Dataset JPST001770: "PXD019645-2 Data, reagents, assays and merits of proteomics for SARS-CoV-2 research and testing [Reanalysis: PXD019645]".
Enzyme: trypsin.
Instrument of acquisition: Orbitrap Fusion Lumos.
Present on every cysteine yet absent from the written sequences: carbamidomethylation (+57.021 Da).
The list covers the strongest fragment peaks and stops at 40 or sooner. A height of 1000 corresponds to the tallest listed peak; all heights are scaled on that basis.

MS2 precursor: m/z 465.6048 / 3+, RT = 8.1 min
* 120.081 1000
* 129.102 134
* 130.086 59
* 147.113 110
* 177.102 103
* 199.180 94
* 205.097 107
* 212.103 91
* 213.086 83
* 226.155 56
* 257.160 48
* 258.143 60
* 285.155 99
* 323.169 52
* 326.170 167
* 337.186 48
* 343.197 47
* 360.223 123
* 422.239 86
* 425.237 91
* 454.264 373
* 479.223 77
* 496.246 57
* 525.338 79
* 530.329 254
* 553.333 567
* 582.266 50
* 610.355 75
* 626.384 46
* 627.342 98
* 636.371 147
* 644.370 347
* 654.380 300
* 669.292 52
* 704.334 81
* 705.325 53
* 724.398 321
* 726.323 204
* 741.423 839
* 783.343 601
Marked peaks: 147.113 y1 +K | 360.223 y3 +NV | 530.329 y5 +GL | 644.370 y6 +N | 741.423 y7 +P | 226.155 b2 +KP | 454.264 b4 +DI | 553.333 b5 +V | 654.380 b6 +T | 129.102 y1-H2O | 130.086 y1-NH3 | 343.197 y3-NH3 | 627.342 y6-NH3 | 724.398 y7-NH3 | 323.169 b3-H2O | 636.371 b6-H2O | 525.338 a5 | 626.384 a6 | 212.103 int PN | 213.086 int PD | 285.155 int NGL | 326.170 int PDI | 425.237 int PDIV | 496.246 int PNGLN
Plausible peptides:
1. KPDIVTPNGLNVK	high, 99%
Modified residues: none
Chemical formula: C62H107N17O19
Calculated monoisotopic mass: 1393.7929 Da
Precursor mass error: -0.2 ppm
Explained intensity: 62%
Bonds covered: 8 of 12
Residues the ladder does not order: K1-P2, D3-I4, G9-L10, N11-V12